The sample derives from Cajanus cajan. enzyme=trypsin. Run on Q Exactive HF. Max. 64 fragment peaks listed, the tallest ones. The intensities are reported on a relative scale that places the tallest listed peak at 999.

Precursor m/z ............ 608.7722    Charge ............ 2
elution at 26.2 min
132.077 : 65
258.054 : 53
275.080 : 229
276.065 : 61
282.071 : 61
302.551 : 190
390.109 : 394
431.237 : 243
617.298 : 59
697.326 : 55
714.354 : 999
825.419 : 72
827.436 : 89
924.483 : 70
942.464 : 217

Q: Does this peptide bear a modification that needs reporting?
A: Yes, this peptide has carbamidomethylation on C2.

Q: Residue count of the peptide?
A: A total of 10 residues.

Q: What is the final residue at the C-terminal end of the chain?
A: R (arginine).

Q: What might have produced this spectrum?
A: NC(cam)DIPADQQR
How sure: 0.99

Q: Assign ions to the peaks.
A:
ion	m/z
y3	431.237
y5	617.298
y6	714.354
y7	827.436
y8	942.464
b2	275.080
b3	390.109
y6-NH3	697.326
b2-NH3	258.054
int C(cam)D	276.065

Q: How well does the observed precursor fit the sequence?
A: The error is -0.3 ppm relative to the theoretical m/z of 608.7724.

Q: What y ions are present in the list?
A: y3, y5, y6, y7 and y8.

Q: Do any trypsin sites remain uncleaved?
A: Missed sites: 0.